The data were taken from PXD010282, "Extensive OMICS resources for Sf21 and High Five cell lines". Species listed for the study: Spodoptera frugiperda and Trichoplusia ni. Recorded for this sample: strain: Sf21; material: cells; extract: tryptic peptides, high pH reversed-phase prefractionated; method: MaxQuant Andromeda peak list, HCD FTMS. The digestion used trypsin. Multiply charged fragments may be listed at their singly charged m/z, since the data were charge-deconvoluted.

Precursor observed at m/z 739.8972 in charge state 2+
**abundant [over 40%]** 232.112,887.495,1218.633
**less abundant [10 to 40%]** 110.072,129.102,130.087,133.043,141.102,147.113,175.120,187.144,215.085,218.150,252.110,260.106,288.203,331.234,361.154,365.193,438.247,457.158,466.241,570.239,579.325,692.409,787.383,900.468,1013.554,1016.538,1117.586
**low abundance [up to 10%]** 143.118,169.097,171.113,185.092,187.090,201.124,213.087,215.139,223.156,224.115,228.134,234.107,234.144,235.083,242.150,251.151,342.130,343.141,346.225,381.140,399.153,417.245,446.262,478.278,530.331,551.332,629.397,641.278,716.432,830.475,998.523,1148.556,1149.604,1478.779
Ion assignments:
110.07	imm H
129.10	y1-H2O
130.09	y1-NH3
147.11	y1
187.14	a2
201.12	y2-NH3
215.14	b2
218.15	y2
331.23	y3
342.13	int(PDE)
365.19	int(INH)
438.25	a4
446.26	y4
457.16	int(PDED)
466.24	b4
478.28	int(INHI)
551.33	a5
570.24	int(PDEDL)
579.33	b5
641.28	int(PDEDLA)
692.41	b6
787.38	y7
900.47	y8
1013.55	y9
1148.56	b10
1478.78	precursor
Putative peptide: TINHILPDEDLAK
Reliability: 99%
Modifications: none
Calculated mass: 1477.7777 Da
Matched intensity: 40%
Backbone bonds with an ion: 8 of 12
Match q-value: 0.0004
Neutral mass: 1477.780 Da